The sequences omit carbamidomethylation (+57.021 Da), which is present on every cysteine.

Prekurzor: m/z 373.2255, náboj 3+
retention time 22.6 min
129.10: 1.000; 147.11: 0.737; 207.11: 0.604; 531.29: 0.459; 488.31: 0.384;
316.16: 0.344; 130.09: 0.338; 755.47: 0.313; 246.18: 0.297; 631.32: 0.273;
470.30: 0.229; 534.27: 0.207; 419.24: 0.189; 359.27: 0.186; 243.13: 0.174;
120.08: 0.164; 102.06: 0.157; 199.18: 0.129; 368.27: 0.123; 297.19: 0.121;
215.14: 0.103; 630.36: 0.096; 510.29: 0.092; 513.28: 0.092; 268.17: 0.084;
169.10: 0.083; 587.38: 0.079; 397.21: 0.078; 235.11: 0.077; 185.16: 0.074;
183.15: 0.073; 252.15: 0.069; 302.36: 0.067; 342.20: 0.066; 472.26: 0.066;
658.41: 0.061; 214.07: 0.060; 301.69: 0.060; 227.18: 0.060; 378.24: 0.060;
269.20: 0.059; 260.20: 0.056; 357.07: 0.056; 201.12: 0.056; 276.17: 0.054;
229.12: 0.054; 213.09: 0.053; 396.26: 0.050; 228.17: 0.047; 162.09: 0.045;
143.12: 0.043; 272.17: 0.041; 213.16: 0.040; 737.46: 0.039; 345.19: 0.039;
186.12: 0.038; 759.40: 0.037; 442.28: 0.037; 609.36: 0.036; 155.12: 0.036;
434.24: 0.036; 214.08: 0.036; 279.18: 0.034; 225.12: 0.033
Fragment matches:
147.11 y1 +K
246.18 y2 +V
359.27 y3 +L
488.31 y4 +E
587.38 y5 +V
658.41 y6 +A
755.47 y7 +P
378.24 y7^2+
442.28 y8^2+ +K
235.11 b2 +SF
531.29 b5 +KPA
630.36 b6 +V
759.40 b7 +E
129.10 y1-H2O
130.09 y1-NH3
228.17 y2-H2O
470.30 y4-H2O
737.46 y7-H2O
345.19 b3-H2O
513.28 b5-H2O
207.11 a2
169.10 PA internal
185.16 LV-CO internal
201.12 VE-CO internal
213.16 LV internal
215.14 EL-CO internal
225.12 EL-H2O internal
229.12 VE internal
243.13 EL internal
268.17 PAV internal
276.17 FK internal
297.19 KPA internal
342.20 VEL internal
396.26 KPAV internal
397.21 PAVE internal
510.29 PAVEL internal
609.36 PAVELV internal
102.06 imm E
120.08 imm F
Plausible peptides: {"SFKPAVELVK": "99%"}
Mods: none
Molecular formula: C53H88N12O14
Theoretical neutral mass: 1116.6543 Da
Share of listed intensity explained: 75%
Cleavages seen: 8 of 9
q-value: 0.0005

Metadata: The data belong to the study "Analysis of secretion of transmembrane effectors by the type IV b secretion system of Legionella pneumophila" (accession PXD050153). Origin (species): Legionella pneumophila. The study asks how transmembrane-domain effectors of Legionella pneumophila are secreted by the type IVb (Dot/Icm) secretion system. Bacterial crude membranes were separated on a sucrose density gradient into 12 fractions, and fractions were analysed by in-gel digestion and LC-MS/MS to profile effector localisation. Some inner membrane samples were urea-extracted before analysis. Protease used: trypsin. Acquisition: HCD on Q Exactive.